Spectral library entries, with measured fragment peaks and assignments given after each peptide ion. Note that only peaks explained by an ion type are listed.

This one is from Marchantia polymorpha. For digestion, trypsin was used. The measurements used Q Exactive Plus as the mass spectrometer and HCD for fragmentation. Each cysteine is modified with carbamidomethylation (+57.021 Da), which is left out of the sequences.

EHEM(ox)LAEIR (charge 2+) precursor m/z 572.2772
110.071 17 H immonium
158.092 7 y1-NH3
175.119 51 y1
239.114 10 a2
249.098 100 b2-H2O
267.108 68 b2
288.202 66 y2
378.139 28 b3-H2O
396.149 19 b3
417.244 15 y3
475.754 15 y8-CH4SO^2+
488.283 38 y4
507.754 38 y8^2+
525.172 19 b4-H2O
540.276 18 precursor-CH4SO^2+
563.270 81 precursor-H2O^2+
601.366 26 y5
638.254 7 b5-H2O
684.399 36 y6-CH4SO
727.306 8 b6
748.406 25 y6
813.444 77 y7-CH4SO
877.442 54 y7
Match confidence: 99%

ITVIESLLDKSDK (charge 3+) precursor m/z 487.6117
102.055 5 E immonium
129.102 21 y1-H2O
130.086 10 y1-NH3
147.113 20 y1
173.128 90 internal-TV-CO
183.112 7 internal-TV-H2O
185.165 96 internal-VI-CO
187.144 91 a2
197.128 34 b2-H2O
201.123 69 internal-TV
213.159 40 internal-VI
215.139 87 b2
217.082 4 internal-ES
243.133 35 internal-IE
244.128 9 y2-H2O
262.139 5 y2
296.197 20 b3-H2O
312.155 14 internal-IES-H2O
314.207 15 b3
330.164 19 internal-IES
331.161 5 y3-H2O
342.201 7 internal-VIE
349.170 18 y3
353.192 5 y6^2+
409.735 6 y7^2+
429.233 9 internal-VIES
443.248 11 internal-TVIE
444.245 4 y8-H2O^2+
446.188 6 internal-DKSD
453.248 17 y8^2+
459.256 5 y4-H2O
477.266 35 y4
508.766 27 y9-H2O^2+
517.772 30 y9^2+
565.312 7 y10-H2O^2+
574.313 77 y10^2+
592.291 38 y5
623.847 44 y11^2+
665.364 5 y12-H2O^2+
674.370 39 y12^2+
687.372 6 y6-H2O
705.376 49 y6
818.461 24 y7
887.481 5 y8-H2O
905.492 89 y8
1016.521 22 y9-H2O
1034.534 100 y9
1129.601 5 y10-H2O
1147.618 46 y10
Match confidence: 99%

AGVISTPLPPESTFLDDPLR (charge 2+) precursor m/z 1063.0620
120.081 9 F immonium
175.119 10 y1
183.148 6 internal-PL-CO
211.144 6 internal-PL
228.133 30 b3
313.222 14 a4
326.169 12 internal-DPL
341.218 12 b4
385.256 32 y3
500.278 9 y4
501.301 4 a6
511.285 14 b6-H2O
529.291 9 b6
693.845 59 y12^2+
721.422 5 b8-H2O
798.907 9 y14^2+
849.435 5 y15^2+
1289.623 8 y11
1386.685 85 y12
1499.765 6 y13
1596.823 100 y14
1697.841 8 y15
1784.904 16 y16
Match confidence: 99%

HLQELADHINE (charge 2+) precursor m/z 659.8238
101.071 6 Q immonium
110.071 100 H immonium
215.139 26 internal-EL-CO
223.155 48 a2
228.134 9 internal-IN
243.133 41 internal-EL
251.150 65 b2
262.103 10 y2
361.195 14 b3-H2O
472.732 81 b8^2+
508.250 7 b4
512.242 7 y4
529.270 10 b9^2+
586.297 19 b10^2+
621.331 7 b5
627.275 7 y5
650.813 9 precursor-H2O^2+
651.304 17 precursor-NH3^2+
807.398 39 b7
916.463 9 a8
926.443 6 b8-H2O
927.453 7 b8-H2O iso1
944.455 33 b8
1050.475 6 y9-H2O
1051.463 12 y9-NH3
1068.484 16 y9
1181.563 10 y10
Match confidence: 99%

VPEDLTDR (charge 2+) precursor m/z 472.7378
102.055 4 E immonium
169.134 7 a2
175.119 11 y1
197.128 13 b2
199.107 9 internal-PE-CO
215.138 32 internal-LT
227.102 10 internal-PE
342.128 5 internal-PED
391.192 5 y3
414.197 4 y7-H2O^2+
423.202 100 y7^2+
455.210 2 internal-PEDL
504.275 7 y4
619.303 23 y5
730.328 2 y6-H2O
748.346 29 y6
845.398 16 y7
Match confidence: 99%